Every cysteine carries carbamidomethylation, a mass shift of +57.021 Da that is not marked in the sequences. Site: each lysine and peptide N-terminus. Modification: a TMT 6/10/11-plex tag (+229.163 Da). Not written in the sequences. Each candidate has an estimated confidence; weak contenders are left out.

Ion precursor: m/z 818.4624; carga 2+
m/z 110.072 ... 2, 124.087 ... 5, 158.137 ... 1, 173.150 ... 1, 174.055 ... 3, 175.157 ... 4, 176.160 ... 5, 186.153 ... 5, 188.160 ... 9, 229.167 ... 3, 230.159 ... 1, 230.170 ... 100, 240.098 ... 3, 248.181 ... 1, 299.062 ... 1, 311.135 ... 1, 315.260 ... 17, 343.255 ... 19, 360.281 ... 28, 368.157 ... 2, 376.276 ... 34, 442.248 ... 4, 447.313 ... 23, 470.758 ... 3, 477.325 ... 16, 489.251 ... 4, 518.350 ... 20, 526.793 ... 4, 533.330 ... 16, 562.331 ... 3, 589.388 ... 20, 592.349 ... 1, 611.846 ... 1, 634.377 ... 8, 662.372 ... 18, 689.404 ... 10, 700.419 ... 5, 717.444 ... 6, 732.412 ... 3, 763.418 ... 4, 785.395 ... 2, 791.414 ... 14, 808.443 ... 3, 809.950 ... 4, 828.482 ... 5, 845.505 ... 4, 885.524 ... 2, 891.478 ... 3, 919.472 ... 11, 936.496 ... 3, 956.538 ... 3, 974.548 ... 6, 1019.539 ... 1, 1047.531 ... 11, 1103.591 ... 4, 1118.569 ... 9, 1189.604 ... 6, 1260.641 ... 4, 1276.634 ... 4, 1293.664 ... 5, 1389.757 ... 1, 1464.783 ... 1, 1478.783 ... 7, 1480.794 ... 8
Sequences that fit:
- LW[+3.9949]EEQQAAAK | 90%
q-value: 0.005; Protein's organism: Mus musculus; Precursor neutral mass: 1634.910 Da; Stretches of unproven order: none
Explained peaks: 230.170 = tag ion, 376.276 = y1, 447.313 = y2, 518.350 = y3, 589.388 = y4, 343.255 = b1, 662.372 = b3, 315.260 = a1, 533.330 = b2, 791.414 = b4, 919.472 = b5, 1047.531 = b6, 1118.569 = b7, 634.377 = a3, 974.548 = y7, 1189.604 = b8, 717.444 = y5, 1293.664 = y9, 828.482 = y6-NH3, 700.419 = y5-NH3, 845.505 = y6, 763.418 = a4, 809.950 = prec-NH3^2, 1103.591 = y8, 1260.641 = b9, 1276.634 = y9-NH3, 891.478 = a5, 956.538 = y7-H2O, 1019.539 = a6

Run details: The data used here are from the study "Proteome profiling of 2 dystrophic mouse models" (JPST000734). Sample organism: Mus musculus. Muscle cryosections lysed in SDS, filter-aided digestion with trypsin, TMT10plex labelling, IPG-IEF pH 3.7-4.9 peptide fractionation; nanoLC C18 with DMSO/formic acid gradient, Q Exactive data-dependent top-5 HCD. Conditions of this sample: strain: C57BL/6 background; material: tibialis anterior muscle; health: mixed: healthy and Duchenne muscular dystrophy models; time: 16 weeks of age; multiplexed genotypes: wild type, mdx, mdx52 (3 mice each); fraction: IEF fraction 51. Proteins were digested with trypsin. Setup: Q Exactive, HCD.